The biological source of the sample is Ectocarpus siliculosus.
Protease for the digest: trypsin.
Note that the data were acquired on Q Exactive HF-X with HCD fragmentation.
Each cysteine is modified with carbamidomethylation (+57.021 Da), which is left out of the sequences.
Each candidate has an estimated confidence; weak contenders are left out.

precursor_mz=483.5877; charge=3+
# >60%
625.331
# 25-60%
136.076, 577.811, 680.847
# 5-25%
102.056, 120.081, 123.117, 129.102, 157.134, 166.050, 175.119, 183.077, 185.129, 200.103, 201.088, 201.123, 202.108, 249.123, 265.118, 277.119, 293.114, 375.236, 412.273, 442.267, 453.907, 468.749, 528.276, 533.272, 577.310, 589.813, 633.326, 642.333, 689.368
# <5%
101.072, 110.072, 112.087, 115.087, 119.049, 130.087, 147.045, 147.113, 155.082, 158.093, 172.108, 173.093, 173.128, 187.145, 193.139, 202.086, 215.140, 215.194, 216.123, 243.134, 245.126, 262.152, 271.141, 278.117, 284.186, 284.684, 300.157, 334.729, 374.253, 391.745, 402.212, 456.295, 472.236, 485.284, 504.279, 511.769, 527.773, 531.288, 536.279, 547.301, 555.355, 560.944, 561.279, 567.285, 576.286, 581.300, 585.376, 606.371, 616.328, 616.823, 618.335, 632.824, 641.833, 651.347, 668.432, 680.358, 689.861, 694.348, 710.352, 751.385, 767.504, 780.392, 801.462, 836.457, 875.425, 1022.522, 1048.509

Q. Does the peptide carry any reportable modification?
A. No modification to report.

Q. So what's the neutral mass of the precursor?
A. Computed: 1447.741 Da. Method: (m/z − 1.00728) × 3.

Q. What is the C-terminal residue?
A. Arginine, i.e. R.

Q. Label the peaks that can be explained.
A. 625.331 = y10++, 680.847 = y11-NH3++, 120.081 = imm(F), 200.103 = b2, 175.119 = y1, 589.813 = y9++, 183.077 = b2-NH3, 157.134 = internal AL-CO, 528.276 = internal LERE, 533.272 = y8++, 102.056 = imm(E), 249.123 = internal EF-CO, 375.236 = y3, 185.129 = internal AL, 468.749 = y7++, 201.123 = internal LS, 277.119 = internal EF, 616.823 = y10-NH3++, 215.140 = internal LE-CO, 158.093 = y1-NH3, 504.279 = y4, 271.141 = b3, 173.128 = internal LS-CO, 651.347 = y5, 172.108 = a2, 243.134 = internal LE, 680.358 = y11-H2O++, 262.152 = y2, 112.087 = imm(R-NH3), 780.392 = y6, 581.300 = y9-NH3++, 245.126 = y2-NH3, 616.328 = y10-H2O++, 1048.509 = y8-NH3, 101.072 = imm(Q)

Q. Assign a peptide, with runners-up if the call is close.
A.
* AQALEREFELSR (very high)

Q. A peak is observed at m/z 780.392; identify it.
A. The ion at m/z 780.392 is y6, corresponding to the last 6 residues (EFELSR), charge 1+.